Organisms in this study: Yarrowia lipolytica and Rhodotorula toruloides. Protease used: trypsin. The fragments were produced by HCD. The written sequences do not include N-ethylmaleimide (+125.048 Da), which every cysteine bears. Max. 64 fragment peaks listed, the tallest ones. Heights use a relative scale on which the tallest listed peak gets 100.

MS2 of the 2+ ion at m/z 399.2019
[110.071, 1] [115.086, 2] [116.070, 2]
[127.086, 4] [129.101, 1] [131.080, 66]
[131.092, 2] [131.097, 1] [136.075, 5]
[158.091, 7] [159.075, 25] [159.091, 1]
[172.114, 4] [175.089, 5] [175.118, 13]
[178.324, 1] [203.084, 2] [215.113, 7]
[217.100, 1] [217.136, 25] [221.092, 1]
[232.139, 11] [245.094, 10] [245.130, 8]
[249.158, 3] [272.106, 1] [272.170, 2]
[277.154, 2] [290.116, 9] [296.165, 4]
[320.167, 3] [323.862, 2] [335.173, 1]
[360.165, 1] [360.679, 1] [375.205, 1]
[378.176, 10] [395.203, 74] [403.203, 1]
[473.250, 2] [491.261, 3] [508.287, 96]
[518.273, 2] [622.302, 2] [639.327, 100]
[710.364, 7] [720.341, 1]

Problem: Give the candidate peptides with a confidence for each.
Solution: SAMLYGR
How sure: 0.99

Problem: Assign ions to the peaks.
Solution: 639.327 is y5, 508.287 is y4, 395.203 is y3, 131.080 is a2, 159.075 is b2, 217.136 is internal ML-28, 175.118 is y1, 232.139 is y2, 378.176 is y3-17, 290.116 is b3, 245.130 is internal ML, 158.091 is y1-17, 710.364 is y6, 215.113 is y2-17, 136.075 is imm(Y), 175.089 is internal AM-28, 249.158 is internal LY-28, 320.167 is y5^2, 491.261 is y4-17, 203.084 is internal AM, 622.302 is y5-17, 277.154 is internal LY, 221.092 is internal YG, 375.205 is a4, 272.106 is b3-18, 403.203 is b4

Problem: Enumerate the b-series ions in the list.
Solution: b2, b3 and b4.

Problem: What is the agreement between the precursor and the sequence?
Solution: From the calculated m/z, 399.2024, an error of -1.1 ppm follows.